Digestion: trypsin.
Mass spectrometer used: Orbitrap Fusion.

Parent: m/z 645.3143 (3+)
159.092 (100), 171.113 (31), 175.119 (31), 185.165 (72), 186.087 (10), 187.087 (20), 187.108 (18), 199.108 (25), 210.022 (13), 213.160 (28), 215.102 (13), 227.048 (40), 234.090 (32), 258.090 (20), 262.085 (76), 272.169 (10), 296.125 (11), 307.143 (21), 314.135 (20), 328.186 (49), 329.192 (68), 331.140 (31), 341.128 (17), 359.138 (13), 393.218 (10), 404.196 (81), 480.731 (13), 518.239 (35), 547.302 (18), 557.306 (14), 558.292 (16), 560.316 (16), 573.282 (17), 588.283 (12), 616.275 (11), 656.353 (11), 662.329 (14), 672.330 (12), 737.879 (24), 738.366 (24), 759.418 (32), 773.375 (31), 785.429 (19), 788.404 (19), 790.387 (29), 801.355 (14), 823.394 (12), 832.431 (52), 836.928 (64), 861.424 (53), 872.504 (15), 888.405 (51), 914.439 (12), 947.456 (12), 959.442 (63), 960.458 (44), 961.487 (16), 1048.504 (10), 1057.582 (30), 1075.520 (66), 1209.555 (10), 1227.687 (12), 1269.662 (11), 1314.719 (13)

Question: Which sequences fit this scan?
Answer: TC[Carbamidomethyl]PTC[Carbamidomethyl]SGLGQIIKNPC[Carbamidomethyl]K
Conf.: confident, 99%

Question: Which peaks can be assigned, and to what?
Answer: 234.090 a2, 262.085 b2, 307.143 y2, 331.140 a3, 341.128 b3-H2O, 359.138 b3, 404.196 y3, 518.239 y4, 558.292 y15+++, 616.275 int PTC[Carbamidomethyl]SGL, 737.879 y13++, 759.418 y6, 788.404 y14++, 836.928 y15++, 872.504 y7, 1057.582 y9, 1227.687 y11, 1314.719 y12